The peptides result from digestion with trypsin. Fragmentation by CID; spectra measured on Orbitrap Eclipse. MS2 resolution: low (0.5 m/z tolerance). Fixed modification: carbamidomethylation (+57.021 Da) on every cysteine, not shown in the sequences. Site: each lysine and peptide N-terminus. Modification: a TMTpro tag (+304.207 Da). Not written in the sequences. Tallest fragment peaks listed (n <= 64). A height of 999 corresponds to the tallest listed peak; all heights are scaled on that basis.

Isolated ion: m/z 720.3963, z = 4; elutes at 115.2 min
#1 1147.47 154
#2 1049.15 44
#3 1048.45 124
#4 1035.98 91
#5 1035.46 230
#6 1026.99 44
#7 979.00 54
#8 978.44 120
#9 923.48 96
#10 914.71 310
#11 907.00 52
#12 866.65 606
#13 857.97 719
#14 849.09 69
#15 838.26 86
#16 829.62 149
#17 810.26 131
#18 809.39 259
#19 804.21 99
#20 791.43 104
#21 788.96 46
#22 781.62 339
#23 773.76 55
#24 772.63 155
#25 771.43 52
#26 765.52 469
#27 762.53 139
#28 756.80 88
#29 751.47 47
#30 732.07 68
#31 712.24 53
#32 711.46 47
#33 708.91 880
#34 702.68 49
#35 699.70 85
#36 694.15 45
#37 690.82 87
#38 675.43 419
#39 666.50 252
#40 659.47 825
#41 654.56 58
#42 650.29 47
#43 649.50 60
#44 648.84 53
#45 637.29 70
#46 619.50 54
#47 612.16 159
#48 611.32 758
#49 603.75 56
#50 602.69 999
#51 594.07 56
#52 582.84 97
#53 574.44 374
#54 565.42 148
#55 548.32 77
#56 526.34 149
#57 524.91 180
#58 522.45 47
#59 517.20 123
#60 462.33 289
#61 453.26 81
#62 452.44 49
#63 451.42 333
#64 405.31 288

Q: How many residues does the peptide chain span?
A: Number of residues: 22.

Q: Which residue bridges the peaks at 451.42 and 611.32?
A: Peak-to-peak difference 159.90; matches cysteine (C) with carbamidomethylation, residue mass 160.03.

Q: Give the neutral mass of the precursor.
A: With 1.00728 as the proton mass, (m/z − 1.00728) × 4 = 2877.556 Da.

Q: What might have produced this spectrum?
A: TNELGDGGVGLVLQGLQNPTCK
Estimated confidence: very strong

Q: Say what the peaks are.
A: y4++ at 405.31; y1 at 451.42; y1 isotope at 452.44; y5++ at 462.33; b8++ at 524.91; y6++ at 526.34; b9++ at 574.44; y7++ at 582.84; y2 at 611.32; y2 isotope at 612.16; b3 at 649.50; b11++ at 659.47; y9++ at 675.43; b12++ at 708.91; y3 at 712.24; y10++ at 732.07; b4 at 762.53; b13++ at 765.52; y11-H2O++ at 772.63; y11++ at 781.62; y4-H2O or a5 at 791.43; y4 at 809.39; y4 isotope at 810.26; y12++ at 838.26; b15-H2O++ at 849.09; b15++ at 857.97; y13++ at 866.65; b16++ at 914.71; y5 at 923.48; b17++ at 978.44; b18++ at 1035.46; b8 at 1048.45; b9 at 1147.47

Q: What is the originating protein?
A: Ribonuclease inhibitor (Rnh1, Q91VI7), residues 60 to 81.

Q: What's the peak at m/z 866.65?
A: At m/z 866.65 the ion is y13++, which denotes the last 13 residues (GLVLQGLQNPTCK), charge 2+.